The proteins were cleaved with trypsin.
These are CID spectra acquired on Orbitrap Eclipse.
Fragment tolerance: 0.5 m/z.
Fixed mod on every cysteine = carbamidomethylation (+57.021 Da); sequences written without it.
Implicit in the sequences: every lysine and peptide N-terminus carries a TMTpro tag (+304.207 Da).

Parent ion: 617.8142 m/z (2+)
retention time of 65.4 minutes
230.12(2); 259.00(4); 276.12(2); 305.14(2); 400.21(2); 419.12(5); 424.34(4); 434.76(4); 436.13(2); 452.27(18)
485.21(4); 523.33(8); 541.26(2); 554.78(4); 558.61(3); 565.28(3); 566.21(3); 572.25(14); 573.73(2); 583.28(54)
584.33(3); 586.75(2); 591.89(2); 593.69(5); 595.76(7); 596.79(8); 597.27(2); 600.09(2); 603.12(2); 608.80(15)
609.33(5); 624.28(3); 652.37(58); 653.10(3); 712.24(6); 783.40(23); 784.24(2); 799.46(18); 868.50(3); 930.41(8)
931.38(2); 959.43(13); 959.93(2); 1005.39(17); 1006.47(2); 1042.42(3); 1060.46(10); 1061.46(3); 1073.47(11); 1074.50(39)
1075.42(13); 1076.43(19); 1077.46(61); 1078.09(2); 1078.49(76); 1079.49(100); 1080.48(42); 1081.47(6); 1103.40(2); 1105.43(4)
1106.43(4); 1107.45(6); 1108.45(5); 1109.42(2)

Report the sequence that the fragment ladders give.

A neutral mass of 1233.614 Da follows from the precursor at m/z 617.8142 with charge 2+.

With water plus a proton (19.018) as the starting point, the y ladder from the C-terminus reads:
y2 276.12: +257.10 = a mass that would fit A + W, or C(+57.02) + P, or E + Q, or R + T
y3 436.13: +160.01 = C(+57.02)
y4 583.28: +147.15 = F
y5 712.24: +128.96 = E
y6 783.40: +71.16 = A
From the last y ion to the whole peptide (MH+): 451.22 = F with the terminal +304.21

Series: b; read from: N-terminus; start: a proton (1.007):
b1 452.27: +451.26 = F with the terminal +304.21
b2 523.33: +71.06 = A
b3 652.37: +129.04 = E
b4 799.46: +147.09 = F
b5 959.43: +159.97 = C(+57.02)
b6 1060.46: +101.03 = T
The last b ion falls 156.15 short of MH+ minus water, which corresponds to R

Spectrum assigned to FAEFCTR (calc. 1233.614 Da).

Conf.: 99%
Peak annotations: y2 at 276.12; y3-NH3 at 419.12; a1 at 424.34; y3 at 436.13; b1 at 452.27; b2 at 523.33; y4-H2O at 565.28; y4-NH3 at 566.21; y4 at 583.28; y4 iso1 at 584.33; parent-H2O²⁺ at 608.80; a3 at 624.28; b3 at 652.37; y5 at 712.24; y6 at 783.40; y6 iso1 at 784.24; b4 at 799.46; b5 at 959.43; b6-H2O at 1042.42; b6 at 1060.46; b6 iso1 at 1061.46